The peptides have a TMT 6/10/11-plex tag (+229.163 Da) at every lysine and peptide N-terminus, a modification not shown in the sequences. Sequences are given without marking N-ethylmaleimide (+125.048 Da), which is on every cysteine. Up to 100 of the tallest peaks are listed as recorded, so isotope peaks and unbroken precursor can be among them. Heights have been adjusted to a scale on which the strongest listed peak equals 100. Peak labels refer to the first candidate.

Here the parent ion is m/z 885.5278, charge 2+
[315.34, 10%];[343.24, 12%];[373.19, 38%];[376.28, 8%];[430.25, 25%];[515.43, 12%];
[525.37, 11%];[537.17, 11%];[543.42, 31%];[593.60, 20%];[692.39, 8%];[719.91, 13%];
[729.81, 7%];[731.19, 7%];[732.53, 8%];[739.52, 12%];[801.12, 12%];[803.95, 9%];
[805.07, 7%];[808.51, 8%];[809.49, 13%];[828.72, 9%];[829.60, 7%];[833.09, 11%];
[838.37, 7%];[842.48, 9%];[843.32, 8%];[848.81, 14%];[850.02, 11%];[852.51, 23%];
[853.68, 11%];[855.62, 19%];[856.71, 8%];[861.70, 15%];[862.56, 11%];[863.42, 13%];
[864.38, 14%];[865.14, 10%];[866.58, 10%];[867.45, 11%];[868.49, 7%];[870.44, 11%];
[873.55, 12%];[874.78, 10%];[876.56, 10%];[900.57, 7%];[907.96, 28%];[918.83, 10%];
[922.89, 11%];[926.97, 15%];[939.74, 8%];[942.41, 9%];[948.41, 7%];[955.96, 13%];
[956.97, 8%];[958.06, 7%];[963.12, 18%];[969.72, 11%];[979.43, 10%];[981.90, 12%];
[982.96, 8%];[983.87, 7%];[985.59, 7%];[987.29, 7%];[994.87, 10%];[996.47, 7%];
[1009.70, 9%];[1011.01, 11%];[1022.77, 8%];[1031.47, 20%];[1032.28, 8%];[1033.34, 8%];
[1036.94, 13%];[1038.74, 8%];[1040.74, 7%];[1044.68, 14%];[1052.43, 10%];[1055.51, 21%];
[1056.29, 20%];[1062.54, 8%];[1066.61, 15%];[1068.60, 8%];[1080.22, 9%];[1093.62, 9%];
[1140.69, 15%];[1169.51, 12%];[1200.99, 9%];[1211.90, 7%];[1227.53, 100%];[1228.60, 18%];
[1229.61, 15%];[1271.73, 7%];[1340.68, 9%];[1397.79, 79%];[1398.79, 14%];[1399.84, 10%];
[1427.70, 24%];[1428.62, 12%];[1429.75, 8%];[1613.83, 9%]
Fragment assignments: 373.19 (y3) | 900.57 (y8) | 1031.47 (y9) | 1227.53 (y11) | 1340.68 (y12) | 1427.70 (y13) | 343.24 (b1) | 430.25 (b2) | 543.42 (b3) | 739.52 (b5) | 870.44 (b6) | 1068.60 (b8) | 1397.79 (b11) | 525.37 (b3-H2O) | 852.51 (b6-H2O) | 515.43 (a3) | 842.48 (a6) | 1040.74 (a8) | 876.56 (precursor-H2O++) | 853.68 (b6-H2O M+1) | 1032.28 (y9 M+1) | 1228.60 (y11 M+1) | 1398.79 (b11 M+1) | 1428.62 (y13 M+1)
Sequence: LSIPVMVVTLDPTR
Probability: 99%
Error: +4.9 ppm | Bonds covered: 7 of 13 | Protein's organism: Mus musculus

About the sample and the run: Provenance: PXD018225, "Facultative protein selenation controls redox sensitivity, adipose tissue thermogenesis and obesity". In terms of species, the sample is from Mus musculus. Digested with trypsin. MS instrument: LTQ Orbitrap Velos | fragmentation: CID. MS2 resolution: low (0.5 m/z tolerance).